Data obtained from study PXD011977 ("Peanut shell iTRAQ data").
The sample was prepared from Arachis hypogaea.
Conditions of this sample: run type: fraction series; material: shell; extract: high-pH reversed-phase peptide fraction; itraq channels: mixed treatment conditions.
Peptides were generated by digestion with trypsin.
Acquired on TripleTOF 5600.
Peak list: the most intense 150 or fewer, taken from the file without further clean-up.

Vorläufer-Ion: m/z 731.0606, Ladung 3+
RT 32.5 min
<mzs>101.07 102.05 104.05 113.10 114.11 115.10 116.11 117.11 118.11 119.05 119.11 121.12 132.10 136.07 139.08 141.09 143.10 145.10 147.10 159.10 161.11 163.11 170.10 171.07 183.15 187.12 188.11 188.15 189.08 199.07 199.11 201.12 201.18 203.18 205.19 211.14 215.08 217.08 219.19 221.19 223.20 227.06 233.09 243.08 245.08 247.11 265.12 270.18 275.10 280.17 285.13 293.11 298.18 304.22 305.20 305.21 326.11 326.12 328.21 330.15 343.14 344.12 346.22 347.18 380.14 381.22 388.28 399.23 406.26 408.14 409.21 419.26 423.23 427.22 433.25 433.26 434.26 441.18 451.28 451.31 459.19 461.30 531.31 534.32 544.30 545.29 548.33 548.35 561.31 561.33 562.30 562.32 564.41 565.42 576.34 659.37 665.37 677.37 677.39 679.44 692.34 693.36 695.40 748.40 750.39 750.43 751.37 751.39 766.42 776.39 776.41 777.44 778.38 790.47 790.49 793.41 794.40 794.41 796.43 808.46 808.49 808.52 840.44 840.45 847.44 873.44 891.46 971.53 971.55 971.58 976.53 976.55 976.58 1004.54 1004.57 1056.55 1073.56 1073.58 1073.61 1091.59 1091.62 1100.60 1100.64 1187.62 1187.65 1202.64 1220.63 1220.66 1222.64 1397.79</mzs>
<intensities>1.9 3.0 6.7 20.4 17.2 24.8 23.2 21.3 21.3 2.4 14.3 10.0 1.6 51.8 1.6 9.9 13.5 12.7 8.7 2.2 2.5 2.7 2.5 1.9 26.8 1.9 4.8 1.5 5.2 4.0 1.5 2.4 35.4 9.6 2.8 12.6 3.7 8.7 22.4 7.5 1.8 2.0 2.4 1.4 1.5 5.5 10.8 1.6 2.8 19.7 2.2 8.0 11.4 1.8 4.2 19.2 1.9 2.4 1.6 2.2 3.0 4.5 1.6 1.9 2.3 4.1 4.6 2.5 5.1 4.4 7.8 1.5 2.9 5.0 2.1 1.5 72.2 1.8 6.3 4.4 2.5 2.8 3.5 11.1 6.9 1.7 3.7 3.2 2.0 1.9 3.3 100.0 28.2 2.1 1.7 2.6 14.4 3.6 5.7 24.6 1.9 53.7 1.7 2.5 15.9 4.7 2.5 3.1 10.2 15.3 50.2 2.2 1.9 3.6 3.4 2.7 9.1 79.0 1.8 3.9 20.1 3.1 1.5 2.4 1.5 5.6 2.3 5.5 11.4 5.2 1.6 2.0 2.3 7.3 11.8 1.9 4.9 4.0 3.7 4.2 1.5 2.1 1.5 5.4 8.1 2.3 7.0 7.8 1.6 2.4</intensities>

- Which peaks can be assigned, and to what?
  564.41 y(2) +K[iTRAQ8plex]L, 679.44 y(3) +D, 808.49 y(4) +E, 971.53 y(5) +Y, 1100.60 y(6) +E, 1187.62 y(7) +S, 434.26 b(1) +[iTRAQ8plex]-E, 562.32 b(2) +Q, 693.36 b(3) +M, 794.40 b(4) +T, 891.46 b(5) +P, 1004.54 b(6) +L, 1091.59 b(7) +S, 1220.63 b(8) +E, 790.47 y(4)-18, 544.30 b(2)-18, 545.29 b(2)-17, 776.39 b(4)-18, 873.44 b(5)-18, 1073.56 b(7)-18, 406.26 a(1), 534.32 a(2), 665.37 a(3), 976.55 a(6), 280.17 int(PLS-18), 298.18 int(PLS), 330.15 int(MTP), 399.23 int(TPLS), 408.14 int(YED), 427.22 int(PLSE), 113.10 reporter, 114.11 reporter, 115.10 reporter, 116.11 reporter, 117.11 reporter, 118.11 reporter, 119.11 reporter, 121.12 reporter

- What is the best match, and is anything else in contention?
  [iTRAQ8plex]-EQMTPLSEYEDK[iTRAQ8plex]L
Confidence: 99%

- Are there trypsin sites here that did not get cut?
  Number missed: 1, directly after K12.

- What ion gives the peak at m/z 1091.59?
  The peak at m/z 1091.59 is the ion b(7), which here means the first 7 residues (EQMTPLS), charge 1+.